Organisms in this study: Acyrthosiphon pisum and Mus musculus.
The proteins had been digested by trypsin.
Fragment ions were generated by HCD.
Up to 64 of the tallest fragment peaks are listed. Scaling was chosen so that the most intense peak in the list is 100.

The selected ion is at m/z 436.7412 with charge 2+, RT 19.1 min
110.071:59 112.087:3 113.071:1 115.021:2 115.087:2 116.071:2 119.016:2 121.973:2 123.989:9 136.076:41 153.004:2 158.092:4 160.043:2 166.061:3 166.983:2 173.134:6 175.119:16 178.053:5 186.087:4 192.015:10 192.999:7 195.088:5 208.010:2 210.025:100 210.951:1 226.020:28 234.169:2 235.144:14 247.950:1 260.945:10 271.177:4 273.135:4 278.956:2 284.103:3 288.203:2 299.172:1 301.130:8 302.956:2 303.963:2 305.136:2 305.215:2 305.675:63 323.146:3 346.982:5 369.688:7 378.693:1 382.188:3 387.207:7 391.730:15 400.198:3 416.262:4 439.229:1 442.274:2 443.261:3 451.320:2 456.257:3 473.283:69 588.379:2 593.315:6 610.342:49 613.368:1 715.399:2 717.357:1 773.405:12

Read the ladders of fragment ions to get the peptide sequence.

Neutral precursor mass: 871.468 Da, from m/z 436.7412 at charge 2+.

y ladder from the C-terminus, baseline water + proton = 19.018:
y1 175.119: +156.101 = R
y2 288.203: +113.084 = L/I
y3 416.262: +128.059 = Q
y4 473.283: +57.021 = G
y5 610.342: +137.059 = H
y6 773.405: +163.063 = Y
Gap from the last y ion to MH+: 99.07 = V

This spectrum was matched to VYHGQLR, which has a computed mass of 871.466 Da. These steps cannot tell L from I.

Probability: 99%
Fragment annotation: y1 175.119 | y2 288.203 | y3 416.262 | y4 473.283 | y5 610.342 | y5++ 305.675 | y6 773.405 | y6++ 387.207 | b3 400.198 | y1-NH3 158.092 | y2-NH3 271.177 | y4-NH3 456.257 | y5-NH3 593.315 | y6-NH3++ 378.693 | b3-H2O 382.188 | a2 235.144 | internal GQ 186.087 | internal HG 195.088 | internal YH-CO 273.135 | internal GQL 299.172 | internal YH 301.130 | internal HGQ 323.146 | imm H 110.071 | imm R-NH3 112.087 | imm Y 136.076